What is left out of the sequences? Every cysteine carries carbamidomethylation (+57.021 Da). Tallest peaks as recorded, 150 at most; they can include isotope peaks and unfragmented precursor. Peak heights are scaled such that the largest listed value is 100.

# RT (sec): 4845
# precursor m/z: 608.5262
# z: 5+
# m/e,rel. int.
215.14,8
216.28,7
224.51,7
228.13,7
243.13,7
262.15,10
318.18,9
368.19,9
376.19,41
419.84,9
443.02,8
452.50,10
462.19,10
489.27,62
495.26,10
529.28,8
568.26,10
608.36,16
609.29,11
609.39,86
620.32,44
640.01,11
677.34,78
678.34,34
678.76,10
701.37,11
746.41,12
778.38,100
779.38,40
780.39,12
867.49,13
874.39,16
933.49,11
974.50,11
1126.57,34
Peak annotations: 262.15 [y2 +SR], 376.19 [y3 +N], 489.27 [y4 +L], 620.32 [y5 +M], 677.34 [y6 +G], 778.38 [y7 +T], 529.28 [b14+++], 215.14 [internal IT], 228.13 [internal LN], 243.13 [internal LE], 318.18 [internal FGL], 678.34 [y6 M+1]
Matches:
#1 NANSLEAKLKEMQKFFGLPITGMLNSR via the M+1 peak (0.85)
Mods: none; Chemical formula: C134H221N37O39S2; Cleavages seen: 7 of 26; From protein: Matrilysin (MMP7, P09237); Location: 51-77; Taxon: Homo sapiens; Neutral mass: 3037.595 Da (M+1 peak); Residues whose order the peaks leave open: N1-K14, F15-I20, S26-R27

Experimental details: Organism of origin: Homo sapiens. The digestion used trypsin. Peptide fragmentation: HCD.